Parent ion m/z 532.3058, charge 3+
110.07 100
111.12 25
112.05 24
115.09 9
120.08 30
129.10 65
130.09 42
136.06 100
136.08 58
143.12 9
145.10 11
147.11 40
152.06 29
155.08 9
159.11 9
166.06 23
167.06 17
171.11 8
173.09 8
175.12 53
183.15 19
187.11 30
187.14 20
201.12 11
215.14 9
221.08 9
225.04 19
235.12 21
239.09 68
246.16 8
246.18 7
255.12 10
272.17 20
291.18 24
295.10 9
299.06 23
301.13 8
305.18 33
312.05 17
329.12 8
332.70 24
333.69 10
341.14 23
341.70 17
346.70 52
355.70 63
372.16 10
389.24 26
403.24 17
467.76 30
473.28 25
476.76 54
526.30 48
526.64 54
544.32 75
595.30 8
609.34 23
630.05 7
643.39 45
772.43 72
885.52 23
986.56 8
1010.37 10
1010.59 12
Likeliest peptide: TRLTHTLEVAQVAR (firm)
Mods: none; Molecular formula: C68H119N23O21; Calculated mass: 1593.8951 Da; Precursor mass error: +0.3 ppm; Bonds covered: 8 of 13; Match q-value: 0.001; From protein: Deoxyguanosinetriphosphate triphosphohydrolase-like protein (CCNA_02087, B8GX62); Protein positions: 69-82; Precursor neutral mass: 1593.896 Da; Residues whose order the peaks leave open: T1-H5, Q11-V12
Interpreted peaks: y1 (175.12), y2 (246.16), y4 (473.28), y5 (544.32), y6 (643.39), y7 (772.43), y8 (885.52), y9 (986.56), b5 (609.34), b5²⁺ (305.18), b6²⁺ (355.70), b8²⁺ (476.76), b9²⁺ (526.30), b6-H2O²⁺ (346.70), b7-H2O²⁺ (403.24), b8-H2O²⁺ (467.76), internal VA-CO (143.12), internal VA (171.11), internal LT-CO (187.14), internal LT (215.14), imm. H (110.07)

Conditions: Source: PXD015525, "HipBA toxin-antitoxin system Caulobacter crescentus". The specimen is from Caulobacter vibrioides NA1000. The protease here was trypsin. The fragmentation method was HCD, and the measurements were made on Q Exactive.